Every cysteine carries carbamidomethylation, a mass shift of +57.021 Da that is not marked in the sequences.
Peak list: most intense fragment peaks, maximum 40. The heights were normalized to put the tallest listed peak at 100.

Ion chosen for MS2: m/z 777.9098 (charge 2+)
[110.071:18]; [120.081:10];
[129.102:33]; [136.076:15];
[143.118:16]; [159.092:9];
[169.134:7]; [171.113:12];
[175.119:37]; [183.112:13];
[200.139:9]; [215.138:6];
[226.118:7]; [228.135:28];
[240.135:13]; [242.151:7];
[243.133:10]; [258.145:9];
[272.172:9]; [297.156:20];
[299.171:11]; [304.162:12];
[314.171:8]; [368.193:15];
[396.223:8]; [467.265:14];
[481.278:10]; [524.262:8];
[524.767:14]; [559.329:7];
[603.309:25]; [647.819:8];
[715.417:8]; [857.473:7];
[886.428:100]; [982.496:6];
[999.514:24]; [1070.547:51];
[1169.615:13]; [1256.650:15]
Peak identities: 886.428 (y8+); 1070.547 (y10+); 175.119 (y1+); 228.135 (b3+); 603.309 (y5+); 999.514 (y9+); 143.118 (int(AV-CO)); 368.193 (b5-H2O+); 1256.650 (y12+); 467.265 (b6-H2O+); 240.135 (int(VAS-H2O)); 1169.615 (y11+); 304.162 (y2+); 171.113 (int(AV)); 299.171 (b4+); 258.145 (int(VAS)); 200.139 (a3+); 242.151 (int(AVA))
Proposed sequence: GAVASVALPADAVEER
Match confidence: confident
Close rivals: none
Modified residues: none; Chemical formula: C66H111N19O24; Backbone bonds with an ion: 9 of 15; Neutral mass: 1553.805 Da

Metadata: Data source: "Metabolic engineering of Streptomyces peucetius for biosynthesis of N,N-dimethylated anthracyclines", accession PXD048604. The analysed material came from Streptomyces peucetius subsp. caesius. Proteins were digested with trypsin. Acquisition: HCD on Q Exactive HF.